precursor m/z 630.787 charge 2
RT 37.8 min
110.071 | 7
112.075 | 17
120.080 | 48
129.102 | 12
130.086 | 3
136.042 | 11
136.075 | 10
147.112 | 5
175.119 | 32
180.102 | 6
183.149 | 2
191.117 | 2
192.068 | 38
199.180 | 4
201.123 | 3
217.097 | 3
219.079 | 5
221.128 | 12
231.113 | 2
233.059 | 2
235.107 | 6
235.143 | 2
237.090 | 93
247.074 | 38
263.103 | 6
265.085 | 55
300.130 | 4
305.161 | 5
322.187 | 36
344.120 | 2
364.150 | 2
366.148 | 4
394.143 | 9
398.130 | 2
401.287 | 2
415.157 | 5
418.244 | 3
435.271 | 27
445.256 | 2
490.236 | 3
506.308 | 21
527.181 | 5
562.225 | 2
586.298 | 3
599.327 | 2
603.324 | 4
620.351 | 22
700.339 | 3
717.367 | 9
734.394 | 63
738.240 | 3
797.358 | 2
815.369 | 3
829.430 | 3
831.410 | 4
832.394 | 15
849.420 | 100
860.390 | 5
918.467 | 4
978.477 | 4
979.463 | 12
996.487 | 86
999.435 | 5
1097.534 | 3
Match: M[Dioxidation]TFDNNALFR [0.90]
Modifications: dioxidation on M1
Chemical formula: C54H81N15O18S
Share of listed intensity explained: 80%
Bond coverage: 9 of 9
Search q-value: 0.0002
From protein: Succinate--CoA ligase [ADP-forming] subunit beta (sucC, A0A1P8JJ18)
Measured neutral mass: 1259.559 Da
Peak identities:
* 120.080 = F immonium
* 136.042 = a1
* 175.119 = y1
* 235.107 = FD-CO internal
* 237.090 = a2
* 247.074 = b2-H2O
* 263.103 = FD internal
* 265.085 = b2
* 300.130 = NNA internal
* 305.161 = y2-NH3
* 322.187 = y2
* 344.120 = DNN internal
* 364.150 = TFD internal
* 394.143 = b3-H2O
* 415.157 = DNNA internal
* 418.244 = y3-NH3
* 435.271 = y3
* 490.236 = y8-NH3²⁺
* 506.308 = y4
* 527.181 = b4
* 603.324 = y5-NH3
* 620.351 = y5
* 717.367 = y6-NH3
* 734.394 = y6
* 738.240 = b6-NH3
* 831.410 = y7-H2O
* 832.394 = y7-NH3
* 849.420 = y7
* 978.477 = y8-H2O
* 979.463 = y8-NH3
* 996.487 = y8
* 1097.534 = y9

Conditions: The sample is from Prevotella intermedia ATCC 25611 = DSM 20706. The digestion used trypsin. Measured on Orbitrap Fusion Lumos.